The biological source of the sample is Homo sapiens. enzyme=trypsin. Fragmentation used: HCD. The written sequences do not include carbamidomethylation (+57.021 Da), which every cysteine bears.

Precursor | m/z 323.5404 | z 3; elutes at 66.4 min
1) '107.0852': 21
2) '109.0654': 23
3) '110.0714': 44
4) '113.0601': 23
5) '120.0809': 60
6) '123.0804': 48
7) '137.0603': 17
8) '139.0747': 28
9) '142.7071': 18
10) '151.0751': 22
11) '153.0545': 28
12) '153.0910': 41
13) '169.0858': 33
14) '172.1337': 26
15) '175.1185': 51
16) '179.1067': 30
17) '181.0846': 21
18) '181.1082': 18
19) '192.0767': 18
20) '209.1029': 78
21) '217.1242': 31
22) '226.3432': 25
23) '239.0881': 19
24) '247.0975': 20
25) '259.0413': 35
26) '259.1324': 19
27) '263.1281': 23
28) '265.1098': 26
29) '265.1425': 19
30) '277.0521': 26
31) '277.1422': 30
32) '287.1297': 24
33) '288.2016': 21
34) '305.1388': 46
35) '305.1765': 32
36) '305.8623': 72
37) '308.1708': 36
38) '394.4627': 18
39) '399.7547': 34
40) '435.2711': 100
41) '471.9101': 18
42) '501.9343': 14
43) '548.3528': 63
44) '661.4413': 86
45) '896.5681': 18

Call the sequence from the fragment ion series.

The 3+ precursor at m/z 323.5404 corresponds to a neutral mass of 967.599 Da.

For the y series, read from the C-terminus and start from water plus a proton (19.018):
y1 175.1185: +156.1007 = R
y2 288.2016: +113.0831 = L/I
y3 435.2711: +147.0695 = F
y4 548.3528: +113.0817 = L/I
y5 661.4413: +113.0885 = L/I
Spacing between the final y ion and MH+: 307.17 = a gap, not read here

The steps fix [gap 307.17]LLFLR, where a mass stands for residues that they leave open. L is written for L/I.

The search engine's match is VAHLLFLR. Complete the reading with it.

307.17 = VAH (calculated 307.164)
Total: 967.597 Da calculated, 967.599 Da from the precursor.

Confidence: high, 99%
Peaks accounted for: 110.07 imm. H; 120.08 imm. F; 175.12 y1; 288.20 y2; 308.17 b3; 399.75 y6^2+; 435.27 y3; 548.35 y4; 661.44 y5